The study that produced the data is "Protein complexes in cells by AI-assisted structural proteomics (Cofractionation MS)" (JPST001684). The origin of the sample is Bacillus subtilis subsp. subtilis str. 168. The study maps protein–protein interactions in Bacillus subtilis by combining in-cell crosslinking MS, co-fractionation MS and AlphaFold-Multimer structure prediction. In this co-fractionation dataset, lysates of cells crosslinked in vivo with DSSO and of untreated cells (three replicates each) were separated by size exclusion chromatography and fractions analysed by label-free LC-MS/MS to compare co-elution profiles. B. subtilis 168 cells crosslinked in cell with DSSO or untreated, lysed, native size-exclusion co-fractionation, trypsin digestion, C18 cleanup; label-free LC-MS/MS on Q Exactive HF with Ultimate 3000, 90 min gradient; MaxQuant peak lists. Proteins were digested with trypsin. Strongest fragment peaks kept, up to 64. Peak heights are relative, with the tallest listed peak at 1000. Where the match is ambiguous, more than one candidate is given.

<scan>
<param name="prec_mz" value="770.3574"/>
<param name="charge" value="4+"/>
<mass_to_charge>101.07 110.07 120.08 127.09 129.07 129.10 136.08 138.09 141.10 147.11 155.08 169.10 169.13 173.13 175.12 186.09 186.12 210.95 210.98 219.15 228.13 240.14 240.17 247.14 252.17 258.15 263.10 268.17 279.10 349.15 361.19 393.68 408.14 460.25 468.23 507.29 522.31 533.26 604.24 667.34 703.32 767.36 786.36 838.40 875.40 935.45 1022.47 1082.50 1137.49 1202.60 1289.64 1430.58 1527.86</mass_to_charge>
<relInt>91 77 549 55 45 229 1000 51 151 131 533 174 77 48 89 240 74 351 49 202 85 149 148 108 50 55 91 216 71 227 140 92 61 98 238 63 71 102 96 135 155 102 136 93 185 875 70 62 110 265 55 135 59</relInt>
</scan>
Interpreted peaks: 147.11 y1, 533.26 y5, 767.36 y7, 838.40 y8, 935.45 y9, 468.23 y9++, 1202.60 y12, 604.24 b5, 703.32 b6, 875.40 b8, 1022.47 b9, 1137.49 b10, 129.10 y1-H2O, 258.15 y2-H2O, 786.36 b7-H2O, 393.68 b7-H2O++, 127.09 int. PG-CO, 141.10 int. PA-CO, 155.08 int. PG, 169.10 int. PA, 186.09 int. GQ, 228.13 int. QV, 240.14 int. PAA, 263.10 int. FD, 268.17 int. PGL, 279.10 int. DY, 349.15 int. YGQ, 408.14 int. DYE, 507.29 int. PGLPAA, 101.07 immonium Q, 110.07 immonium H, 120.08 immonium F, 136.08 immonium Y
Peptide matches: {"HHDVDVTAFDYEYGQVPGLPAAYAADEK": "fairly confident, 90%"}
Mods: none
Elemental formula: C139H196N34O46
Calculated mass: 3077.4043 Da
Bonds covered: 11 of 27
Source protein: 5'-methylthioadenosine/S-adenosylhomocysteine nucleosidase (mtnN, O32028)
Species: Bacillus subtilis
Precursor neutral mass: 3077.400 Da
Order not shown by the fragments: H1-D5, T7-A8, Y11-V16, P17-L19, A22-Y23, A24-E27